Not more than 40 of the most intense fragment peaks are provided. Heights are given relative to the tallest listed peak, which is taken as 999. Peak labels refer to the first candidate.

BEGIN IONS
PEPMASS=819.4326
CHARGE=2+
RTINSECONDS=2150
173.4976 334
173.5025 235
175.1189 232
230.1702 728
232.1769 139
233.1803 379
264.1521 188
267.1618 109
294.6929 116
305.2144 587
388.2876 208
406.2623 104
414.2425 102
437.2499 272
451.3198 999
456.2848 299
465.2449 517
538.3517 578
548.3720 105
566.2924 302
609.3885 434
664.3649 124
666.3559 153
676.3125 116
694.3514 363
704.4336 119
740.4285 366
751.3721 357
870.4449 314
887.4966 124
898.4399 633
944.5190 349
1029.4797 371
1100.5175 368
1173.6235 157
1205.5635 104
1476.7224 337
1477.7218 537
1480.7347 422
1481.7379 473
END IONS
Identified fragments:
451.32 y(1)
898.44 b(5)
305.21 intact tag
538.35 y(2)
465.24 b(1)
609.39 y(3)
1029.48 b(6)
1100.52 b(7)
740.43 y(4)
694.35 b(3)
751.37 b(4)
944.52 y(6)
870.44 a(5)
566.29 b(2)
437.25 a(1)
1173.62 y(8)
666.36 a(3)
887.50 y(5)
Best match: (+304.21)-C(+57.02)TQGFMASK(+304.21)
Reliability: confident, 99%
Mods: a TMTpro tag on the N-terminus, carbamidomethylation on C1 and a TMTpro tag on K9; Elemental formula: C58[13C]14H118N14[15N]4O20S2; Monoisotopic mass: 1636.8562 Da; Precursor error: -3.4 ppm; Share of listed intensity explained: 57%; Bond coverage: 8 of 8; Species: Rattus norvegicus; Order taken from the database: none

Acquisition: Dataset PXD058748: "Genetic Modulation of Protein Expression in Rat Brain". Sample origin: Rattus norvegicus. The sample: material: whole brain. The proteins were cleaved with trypsin. Instrument: Orbitrap Fusion (fragmentation by HCD).